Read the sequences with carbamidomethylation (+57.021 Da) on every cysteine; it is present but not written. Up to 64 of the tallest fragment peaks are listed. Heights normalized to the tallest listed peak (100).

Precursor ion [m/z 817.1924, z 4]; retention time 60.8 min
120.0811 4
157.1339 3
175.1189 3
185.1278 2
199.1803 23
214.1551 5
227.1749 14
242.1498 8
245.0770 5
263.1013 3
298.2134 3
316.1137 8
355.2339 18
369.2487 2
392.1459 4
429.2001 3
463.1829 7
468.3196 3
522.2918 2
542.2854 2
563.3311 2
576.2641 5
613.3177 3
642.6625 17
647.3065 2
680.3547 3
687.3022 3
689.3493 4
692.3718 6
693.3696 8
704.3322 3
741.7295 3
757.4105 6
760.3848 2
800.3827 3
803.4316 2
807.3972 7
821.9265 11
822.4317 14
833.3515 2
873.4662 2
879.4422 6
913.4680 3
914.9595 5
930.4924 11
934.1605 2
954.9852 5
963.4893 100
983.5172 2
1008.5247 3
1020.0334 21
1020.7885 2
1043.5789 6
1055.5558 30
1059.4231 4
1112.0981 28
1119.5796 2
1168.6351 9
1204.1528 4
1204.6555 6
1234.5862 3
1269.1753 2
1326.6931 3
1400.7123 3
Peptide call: LLQLFDEAILALPADEKPRPIDDEFQLR, 99%
Modifications: none | Calculated monoisotopic mass: 3264.7394 Da | Bonds covered: 18 of 27 | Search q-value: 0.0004 | From protein: Bifunctional uridylyltransferase/uridylyl-removing enzyme (glnD, Q8X8Y6) | Taxon: Escherichia coli | Observed mass: 3264.740 Da | Specificity: one end was not made by the enzyme | Order not fixed by the main ion series: F5-E7, P18-D22, F25-L27
Annotated peaks:
mz,ion
120.0811,imm. F
157.1339,int AI-CO
175.1189,y1
185.1278,int AI
199.1803,a2
214.1551,int LQ-CO
227.1749,b2
242.1498,int LQ
245.0770,int DE
263.1013,int FD
298.2134,int AIL
316.1137,int DEA
355.2339,b3
369.2487,int AILA
392.1459,int FDE
429.2001,int DEAI
463.1829,int FDEA
468.3196,b4
563.3311,y4
642.6625,y16^3
680.3547,y17^3
692.3718,y5
693.3696,y11^2
741.7295,y19^3
757.4105,y12^2
807.3972,y6
821.9265,y13^2
822.4317,y13^2 M+1
879.4422,y14^2
913.4680,b8-NH3
914.9595,y15^2
930.4924,b8
954.9852,y16-NH3^2
963.4893,y16^2
1020.0334,y17^2
1043.5789,b9
1055.5558,y18^2
1112.0981,y19^2
1168.6351,y20^2
1204.1528,y21^2
1204.6555,y21^2 M+1

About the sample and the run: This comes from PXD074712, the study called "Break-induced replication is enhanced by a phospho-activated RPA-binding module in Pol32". Organisms in this study: Escherichia coli and Saccharomyces cerevisiae. Sample details: material: recombinant Trx-Pol32 RBM (aa 248-264) fusion protein expressed in E. coli; treatment: in vitro kinase reaction with TAP-tagged Cdc5. The digestion used trypsin. MS/MS on Orbitrap Exploris 480, fragmentation by HCD.